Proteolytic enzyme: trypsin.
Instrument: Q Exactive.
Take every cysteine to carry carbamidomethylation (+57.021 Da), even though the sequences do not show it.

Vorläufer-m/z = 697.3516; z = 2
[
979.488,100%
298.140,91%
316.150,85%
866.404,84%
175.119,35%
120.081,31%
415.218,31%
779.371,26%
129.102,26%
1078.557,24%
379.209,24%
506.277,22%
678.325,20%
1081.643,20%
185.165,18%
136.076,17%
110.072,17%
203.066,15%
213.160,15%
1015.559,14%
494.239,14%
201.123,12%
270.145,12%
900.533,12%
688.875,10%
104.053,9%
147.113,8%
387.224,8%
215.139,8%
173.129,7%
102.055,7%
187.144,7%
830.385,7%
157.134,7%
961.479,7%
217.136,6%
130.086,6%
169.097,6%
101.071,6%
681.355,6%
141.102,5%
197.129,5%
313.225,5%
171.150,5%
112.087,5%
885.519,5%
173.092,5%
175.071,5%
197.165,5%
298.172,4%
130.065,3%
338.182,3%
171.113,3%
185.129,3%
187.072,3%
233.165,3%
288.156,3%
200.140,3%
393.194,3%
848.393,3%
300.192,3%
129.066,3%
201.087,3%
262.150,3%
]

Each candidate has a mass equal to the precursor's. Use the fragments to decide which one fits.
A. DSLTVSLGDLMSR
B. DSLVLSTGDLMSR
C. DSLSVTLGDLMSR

B, namely DSLVLSTGDLMSR.

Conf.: 0.99
Identified fragments:
  175.119 y1
  262.150 y2
  393.194 y3
  506.277 y4
  678.325 y6
  779.371 y7
  866.404 y8
  979.488 y9
  1078.557 y10
  203.066 b2
  316.150 b3
  415.218 b4
  848.393 y8-H2O
  961.479 y9-H2O
  298.140 b3-H2O
  175.071 a2
  288.156 a3
  387.224 a4
  173.129 internal-SL-CO
  185.165 internal-LV-CO
  201.123 internal-SL
  213.160 internal-LV
  300.192 internal-SLV
  104.053 immonium M
  112.087 immonium R-NH3